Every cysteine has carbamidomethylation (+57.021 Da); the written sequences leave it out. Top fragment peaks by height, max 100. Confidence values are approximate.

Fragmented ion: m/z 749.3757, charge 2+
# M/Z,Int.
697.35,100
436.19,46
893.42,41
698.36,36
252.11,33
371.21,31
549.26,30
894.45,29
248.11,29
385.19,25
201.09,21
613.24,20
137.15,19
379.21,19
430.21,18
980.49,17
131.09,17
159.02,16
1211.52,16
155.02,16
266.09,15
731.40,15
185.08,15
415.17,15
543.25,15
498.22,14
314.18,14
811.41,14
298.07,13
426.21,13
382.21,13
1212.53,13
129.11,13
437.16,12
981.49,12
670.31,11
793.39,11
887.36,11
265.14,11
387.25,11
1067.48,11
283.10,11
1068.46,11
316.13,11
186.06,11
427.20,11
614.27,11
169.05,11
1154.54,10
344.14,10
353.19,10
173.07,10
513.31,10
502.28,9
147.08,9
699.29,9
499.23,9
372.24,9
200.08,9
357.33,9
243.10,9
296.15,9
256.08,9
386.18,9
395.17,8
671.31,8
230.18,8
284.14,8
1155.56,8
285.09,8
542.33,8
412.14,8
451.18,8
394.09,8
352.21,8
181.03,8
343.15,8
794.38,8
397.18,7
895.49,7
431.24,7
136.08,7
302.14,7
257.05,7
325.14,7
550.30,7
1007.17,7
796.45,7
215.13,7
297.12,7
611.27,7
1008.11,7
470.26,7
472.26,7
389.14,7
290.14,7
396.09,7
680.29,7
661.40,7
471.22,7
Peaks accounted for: 131.09 a2 | 137.15 y1-H2O | 155.02 y1 | 159.02 b2 | 265.14 y2-H2O | 266.09 y2-NH3 | 283.10 y2 | 316.13 a4 | 344.14 b4 | 382.21 y3 | 513.31 y4 | 670.31 y13++ | 680.29 y6-NH3 | 697.35 y6 | 698.36 y6 iso1 | 796.45 y7 | 893.42 y8 | 894.45 y8 iso1 | 980.49 y9 | 981.49 y9 iso1 | 1067.48 y10 | 1154.54 y11 | 1155.56 y11 iso1 | 1211.52 y12 | 1212.53 y12 iso1
Leading candidate: SAQGSSSPVPSMVQK(+8.01)
Estimated confidence: high
Formula: C55[13C]6H104N16[15N]2O23S
Monoisotopic mass: 1496.7384 Da
Mass error: -1.1 ppm
Share of listed intensity explained: 35%
Backbone bonds with an ion: 12 of 14
From protein: Nuclear pore complex protein Nup214 (NUP214, P35658)
Protein positions: 651-665
Observed mass: 1496.737 Da
Residues whose order the peaks leave open: S1-A2, P10-S11

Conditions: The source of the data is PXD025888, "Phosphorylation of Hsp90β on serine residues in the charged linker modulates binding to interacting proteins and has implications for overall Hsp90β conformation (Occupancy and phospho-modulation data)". Sample source (organism): Homo sapiens. Instrument = Orbitrap Fusion. Expect fragment mass errors of up to 0.5 m/z.